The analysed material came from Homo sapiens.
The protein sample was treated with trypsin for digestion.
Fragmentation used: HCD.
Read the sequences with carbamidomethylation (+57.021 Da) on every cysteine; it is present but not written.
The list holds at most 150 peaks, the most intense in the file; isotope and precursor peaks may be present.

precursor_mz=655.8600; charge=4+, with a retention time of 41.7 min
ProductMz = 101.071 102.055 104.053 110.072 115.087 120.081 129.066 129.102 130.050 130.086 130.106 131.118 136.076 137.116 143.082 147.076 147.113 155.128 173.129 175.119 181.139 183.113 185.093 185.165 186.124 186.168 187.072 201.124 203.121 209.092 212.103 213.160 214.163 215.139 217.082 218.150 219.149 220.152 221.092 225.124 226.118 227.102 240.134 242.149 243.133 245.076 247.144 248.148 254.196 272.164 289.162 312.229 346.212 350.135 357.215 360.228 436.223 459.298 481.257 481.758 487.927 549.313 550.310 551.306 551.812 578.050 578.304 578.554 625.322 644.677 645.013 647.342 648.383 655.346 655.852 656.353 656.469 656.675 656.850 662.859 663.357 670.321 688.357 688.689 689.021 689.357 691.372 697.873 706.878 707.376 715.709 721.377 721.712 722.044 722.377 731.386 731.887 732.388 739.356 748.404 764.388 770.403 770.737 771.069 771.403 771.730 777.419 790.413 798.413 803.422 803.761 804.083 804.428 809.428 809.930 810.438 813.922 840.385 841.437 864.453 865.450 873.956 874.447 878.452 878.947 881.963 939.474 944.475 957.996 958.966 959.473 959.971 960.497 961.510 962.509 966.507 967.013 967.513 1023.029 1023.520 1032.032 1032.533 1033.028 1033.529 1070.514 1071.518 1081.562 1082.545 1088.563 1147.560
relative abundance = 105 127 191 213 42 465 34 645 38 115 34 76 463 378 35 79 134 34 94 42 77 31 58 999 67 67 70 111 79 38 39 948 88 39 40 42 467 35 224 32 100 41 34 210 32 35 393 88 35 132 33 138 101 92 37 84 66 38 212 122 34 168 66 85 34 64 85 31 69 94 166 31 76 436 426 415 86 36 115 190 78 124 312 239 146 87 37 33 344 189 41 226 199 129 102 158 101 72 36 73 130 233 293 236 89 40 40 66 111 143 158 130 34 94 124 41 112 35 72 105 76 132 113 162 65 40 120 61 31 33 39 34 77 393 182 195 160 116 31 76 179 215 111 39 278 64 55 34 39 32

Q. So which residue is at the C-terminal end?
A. It is lysine (K).

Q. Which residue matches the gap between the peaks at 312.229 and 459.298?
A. The interval measures 147.069 and matches phenylalanine (F), residue mass 147.068.

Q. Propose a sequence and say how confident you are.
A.
* VLVFVMGKEGVHGGGLNKKAYSMAK: 99%

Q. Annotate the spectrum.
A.
a2 185.165
b2 213.160
y1-H2O 129.102
int(VF-CO) 219.149
imm F 120.081
imm Y 136.076
int(VF) 247.144
y20+++ 688.357
y22+++ 13C 770.737
y20+++ 13C 688.689
y22+++ 13C2 771.069
y22+++ 770.403
y21+++ 721.377
y20++ 13C 1032.533
imm H 110.072
y21+++ 13C 721.712
y19++ 966.507
imm M 104.053
y13++ 662.859
y20++ 1032.032
y19+++ 13C 645.013
y19++ 13C 967.013
y23+++ 13C 803.761
y14++ 731.386
y20+++ 13C2 689.021
y23+++ 803.422
b3 312.229
y1 147.113
y17++ 873.956
y21+++ 13C2 722.044
imm E 102.055
y16++ 13C 809.930
y6 670.321
y19++ 13C2 967.513
y1-NH3 130.086
y20++ 13C2 1033.028
y7 798.413
y2-NH3 201.124
y21+++ 13C3 722.377
int(VFV) 346.212
y14++ 13C 731.887
y19+++ 644.677
y16++ 809.428
y22+++ 13C3 771.403
int(VF) 13C 248.148
b2 13C 214.163
y20+++ 13C3 689.357
y22++++ 13C 578.304
int(LVF) 360.228
y13++ 13C 663.357
y9-NH3 1023.520
y14++ 13C2 732.388
int(EG) 187.072
a2 13C 186.168
int(GK) 186.124
y4 436.223
y22++++ 578.050
y21++ 1081.562
y2 218.150
y16++ 13C2 810.438
y20++ 13C3 1033.529
b4 459.298
int(VF-CO) 13C 220.152
y14+++ 487.927
y1-H2O 13C 130.106
y22++++ 13C2 578.554
y19-NH3++ 957.996
y20-H2O++ 1023.029